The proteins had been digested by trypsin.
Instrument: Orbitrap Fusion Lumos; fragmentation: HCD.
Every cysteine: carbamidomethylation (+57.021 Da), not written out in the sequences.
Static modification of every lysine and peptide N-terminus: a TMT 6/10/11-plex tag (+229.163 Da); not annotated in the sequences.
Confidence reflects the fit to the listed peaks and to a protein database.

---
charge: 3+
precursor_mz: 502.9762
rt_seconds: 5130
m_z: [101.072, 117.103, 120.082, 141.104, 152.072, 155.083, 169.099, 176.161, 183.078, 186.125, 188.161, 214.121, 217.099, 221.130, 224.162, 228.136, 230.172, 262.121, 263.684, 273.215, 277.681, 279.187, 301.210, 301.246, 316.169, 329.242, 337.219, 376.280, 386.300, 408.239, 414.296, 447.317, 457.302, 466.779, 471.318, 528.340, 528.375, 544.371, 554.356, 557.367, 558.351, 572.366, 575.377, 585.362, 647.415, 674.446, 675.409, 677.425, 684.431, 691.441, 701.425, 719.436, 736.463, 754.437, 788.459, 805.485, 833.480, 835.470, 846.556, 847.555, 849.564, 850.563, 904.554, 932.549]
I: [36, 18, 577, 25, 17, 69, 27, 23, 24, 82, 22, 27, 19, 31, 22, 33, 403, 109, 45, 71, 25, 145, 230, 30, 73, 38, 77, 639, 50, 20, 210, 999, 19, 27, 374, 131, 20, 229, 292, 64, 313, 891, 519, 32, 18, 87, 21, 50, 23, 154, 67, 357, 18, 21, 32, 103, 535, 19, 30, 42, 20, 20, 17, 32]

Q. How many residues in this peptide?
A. A total of 10 residues.

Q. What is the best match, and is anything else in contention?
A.
#1 ALGTFNVQAK	confident, 99%

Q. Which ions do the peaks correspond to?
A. 447.317 = y_2, 572.366 = b_4, 376.280 = y_1, 120.082 = imm F, 833.480 = b_6, 575.377 = y_3, 230.172 = intact tag, 471.318 = b_3, 719.436 = b_5, 558.351 = y_3-NH3, 554.356 = b_4-H2O, 301.210 = b_1, 544.371 = a_4, 414.296 = b_2, 691.441 = a_5, 262.121 = internal-FN, 805.485 = a_6, 674.446 = y_4, 186.125 = internal-NV-CO, 273.215 = a_1, 701.425 = b_5-H2O, 557.367 = y_3-H2O, 386.300 = a_2, 101.072 = imm Q, 228.136 = internal-VQ, 932.549 = b_7, 214.121 = internal-NV, 224.162 = y_2²⁺, 904.554 = a_7